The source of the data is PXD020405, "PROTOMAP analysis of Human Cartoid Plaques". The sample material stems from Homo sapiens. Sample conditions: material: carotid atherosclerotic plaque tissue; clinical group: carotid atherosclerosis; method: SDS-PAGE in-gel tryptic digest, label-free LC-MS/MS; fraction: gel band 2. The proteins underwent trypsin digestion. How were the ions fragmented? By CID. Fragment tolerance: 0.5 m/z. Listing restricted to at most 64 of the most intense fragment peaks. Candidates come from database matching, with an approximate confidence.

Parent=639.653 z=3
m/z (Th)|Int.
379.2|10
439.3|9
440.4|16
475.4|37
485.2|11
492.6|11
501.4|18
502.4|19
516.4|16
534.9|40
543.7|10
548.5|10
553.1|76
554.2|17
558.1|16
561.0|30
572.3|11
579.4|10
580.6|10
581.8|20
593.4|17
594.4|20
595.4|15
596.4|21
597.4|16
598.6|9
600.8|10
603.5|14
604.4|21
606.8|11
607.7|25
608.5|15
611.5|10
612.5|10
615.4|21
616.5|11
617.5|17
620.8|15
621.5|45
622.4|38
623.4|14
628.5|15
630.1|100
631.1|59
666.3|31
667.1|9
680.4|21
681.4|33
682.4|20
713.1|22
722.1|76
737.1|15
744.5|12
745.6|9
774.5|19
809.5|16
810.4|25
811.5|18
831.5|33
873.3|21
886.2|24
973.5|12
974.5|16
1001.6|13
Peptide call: VRGEESEVTVGGLEPGC(pam)K (very low)
Precursor neutral mass: 1915.937 Da
Peak assignments: y4 475.4; y5 604.4; y7 774.5; y8 831.5; y10 2+ 516.4; y12 2+ 630.1; b11 2+ 572.3; b14 2+ 722.1; b17 2+ 886.2; b10-H2O 2+ 534.9